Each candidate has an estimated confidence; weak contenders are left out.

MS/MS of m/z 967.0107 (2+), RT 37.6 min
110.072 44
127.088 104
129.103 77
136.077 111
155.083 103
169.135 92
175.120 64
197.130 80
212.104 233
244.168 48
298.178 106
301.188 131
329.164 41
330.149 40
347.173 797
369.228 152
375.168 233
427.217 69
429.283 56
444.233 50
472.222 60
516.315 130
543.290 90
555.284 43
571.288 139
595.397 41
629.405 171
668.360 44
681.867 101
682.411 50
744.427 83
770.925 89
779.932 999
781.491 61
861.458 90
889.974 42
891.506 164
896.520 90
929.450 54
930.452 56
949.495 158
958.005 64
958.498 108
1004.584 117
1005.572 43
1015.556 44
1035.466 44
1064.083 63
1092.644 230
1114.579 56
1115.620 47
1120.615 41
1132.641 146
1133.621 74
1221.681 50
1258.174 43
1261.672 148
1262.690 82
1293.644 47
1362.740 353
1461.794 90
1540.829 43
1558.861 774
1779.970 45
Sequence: GPGYPVTEQLFDISKGPK - high, 99%
Theoretical neutral mass: 1931.9993 Da
Precursor mass error: +3.9 ppm
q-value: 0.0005
Source protein: Cytochrome-c oxidase (DEACI_0711, A0A8S0WEF1)
Protein's organism: Acididesulfobacillus acetoxydans
Precursor neutral mass: 1932.007 Da
Specificity: one end was not made by the enzyme
Order taken from the database: G1-P2, P17-K18
Ions assigned:
ion	m/z
a2	127.09
y1-H2O	129.10
Imm-Y	136.08
b2	155.08
internal-PV-CO	169.14
internal-PV	197.13
b3	212.10
y2	244.17
internal-PVT	298.18
y3	301.19
a4	347.17
b4	375.17
y4	429.28
b5	472.22
y5	516.32
internal-PVTEQ	555.28
b6	571.29
y6	629.41
internal-PVTEQL	668.36
y12 2+	681.87
y7	744.43
y14-H2O 2+	770.93
y14 2+	779.93
y15 2+	861.46
y16 2+	889.97
y8	891.51
b9	929.45
b9 isotope	930.45
parent-H2O 2+	958.01
parent-NH3 2+	958.50
y9	1004.58
y10-NH3	1115.62
y10	1132.64
y11	1261.67
y12	1362.74
y13	1461.79
y14-H2O	1540.83
y14	1558.86

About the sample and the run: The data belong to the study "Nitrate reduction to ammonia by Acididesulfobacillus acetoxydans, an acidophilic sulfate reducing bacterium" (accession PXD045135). The material is from Acididesulfobacillus acetoxydans. Recorded for this sample: strain: DSM 29876; material: cells; medium: anoxic basal medium with glycerol and yeast extract; time: mid-exponential phase; treatment: nitrate as electron acceptor (20 mM nitrate). Proteins were digested with trypsin. Fragmentation by HCD; spectra measured on Orbitrap Exploris 480.